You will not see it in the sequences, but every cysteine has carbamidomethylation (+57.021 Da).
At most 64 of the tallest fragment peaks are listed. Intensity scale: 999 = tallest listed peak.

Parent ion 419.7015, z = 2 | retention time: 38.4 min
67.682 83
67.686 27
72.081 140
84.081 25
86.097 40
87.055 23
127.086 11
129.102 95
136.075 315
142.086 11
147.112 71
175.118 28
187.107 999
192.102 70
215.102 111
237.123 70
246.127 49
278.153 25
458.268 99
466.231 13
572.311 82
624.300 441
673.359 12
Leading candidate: DVSATSMK [95%]
PTMs: none; Molecular formula: C33H59N9O14S; Mass error: -2.1 ppm; Matched intensity: 68%; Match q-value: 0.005; From protein: Flagellin (fliC, Q88ES5); Location: 163-170; Organism: Pseudomonas putida; Order not shown by the fragments: D1-V2, S3-A4, T5-S6
Peak labels: 147.112: y1, 278.153: y2, 466.231: y4, 624.300: y6, 215.102: b2, 129.102: y1-H2O, 187.107: a2, 72.081: Imm-V, 84.081: Imm-K-NH3

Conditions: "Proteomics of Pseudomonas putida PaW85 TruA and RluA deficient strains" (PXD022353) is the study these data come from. The sample was obtained from Pseudomonas putida KT2440. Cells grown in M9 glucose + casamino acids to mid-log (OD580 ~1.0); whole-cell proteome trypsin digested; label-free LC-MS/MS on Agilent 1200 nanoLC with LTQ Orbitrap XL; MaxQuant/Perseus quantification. Peptides were produced with trypsin as the protease. The experiment used LTQ Orbitrap XL as its mass spectrometer.